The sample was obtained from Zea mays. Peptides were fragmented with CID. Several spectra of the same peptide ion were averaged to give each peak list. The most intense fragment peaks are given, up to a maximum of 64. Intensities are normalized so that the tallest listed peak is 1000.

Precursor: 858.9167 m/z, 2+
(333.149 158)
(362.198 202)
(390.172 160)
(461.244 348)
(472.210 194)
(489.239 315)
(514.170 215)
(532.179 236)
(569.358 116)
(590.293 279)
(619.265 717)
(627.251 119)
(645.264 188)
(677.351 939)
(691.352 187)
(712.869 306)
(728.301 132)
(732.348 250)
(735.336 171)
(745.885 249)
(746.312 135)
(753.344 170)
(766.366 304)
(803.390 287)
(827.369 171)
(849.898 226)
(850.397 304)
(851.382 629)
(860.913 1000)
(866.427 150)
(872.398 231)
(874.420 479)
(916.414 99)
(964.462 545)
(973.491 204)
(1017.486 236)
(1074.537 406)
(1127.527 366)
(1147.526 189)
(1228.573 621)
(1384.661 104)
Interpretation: GQFGVTYLC(cam)TEVASGK
How sure: 99%
Runners-up: -
Modified residues: carbamidomethylation on C9; Matched intensity: 39%; Backbone bonds with an ion: 8 of 15; Order not fixed by the main ion series: G1-Q2, T6-Y7, T10-V12, A13-K16
Peak annotations: b3 = 333.149; y4 = 362.198; b4 = 390.172; a5 = 461.244; b5-NH3 = 472.210; b5 = 489.239; y7 = 691.352; b7-H2O = 735.336; b7 = 753.344; y14(2+) = 766.366; precursor-H2O(2+) = 849.898; precursor-NH3(2+) = 850.397; y8 = 851.382; b8 = 866.427; y9 = 964.462; y11 = 1228.573; y13 = 1384.661